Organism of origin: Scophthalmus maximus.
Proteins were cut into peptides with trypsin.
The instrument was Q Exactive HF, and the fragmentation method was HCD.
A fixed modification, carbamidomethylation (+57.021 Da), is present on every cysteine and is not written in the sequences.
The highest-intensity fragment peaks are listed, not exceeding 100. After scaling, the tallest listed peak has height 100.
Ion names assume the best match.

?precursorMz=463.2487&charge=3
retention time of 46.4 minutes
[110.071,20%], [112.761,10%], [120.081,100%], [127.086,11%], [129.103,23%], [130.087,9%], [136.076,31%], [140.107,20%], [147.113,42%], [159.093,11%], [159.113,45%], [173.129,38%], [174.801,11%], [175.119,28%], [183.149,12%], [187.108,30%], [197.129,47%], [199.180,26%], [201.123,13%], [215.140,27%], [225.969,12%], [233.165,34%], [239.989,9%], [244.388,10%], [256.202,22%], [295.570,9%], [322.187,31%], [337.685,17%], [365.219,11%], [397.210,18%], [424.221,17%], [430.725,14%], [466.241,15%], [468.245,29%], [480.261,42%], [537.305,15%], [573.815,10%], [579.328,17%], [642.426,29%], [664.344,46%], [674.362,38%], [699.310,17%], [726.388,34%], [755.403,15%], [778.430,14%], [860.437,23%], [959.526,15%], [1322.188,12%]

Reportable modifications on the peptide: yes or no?
Nope.

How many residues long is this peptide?
Residues: 12.

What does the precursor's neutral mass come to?
1386.724 Da, which is the difference m/z − 1.00728 multiplied by 3.

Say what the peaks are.
110.071: imm(H)
129.103: y1-H2O
130.087: y1-NH3
136.076: imm(Y)
147.113: y1
159.093: imm(W)
187.108: y2-NH3
215.140: a2
337.685: y6(2+)
424.221: y4
430.725: y7(2+)
480.261: y8(2+)
537.305: y5
674.362: y6
860.437: y7
959.526: y8

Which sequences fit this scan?
1. EISVVWHLYGGK | very strong

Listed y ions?
y1, y4, y5, y6, y7 and y8.

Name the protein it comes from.
Putative autophagy-related protein 2-like A-like (SMAX5B_009280, A0A2U9C887), residues 1502 to 1513; number of other genes with the same peptide: 2.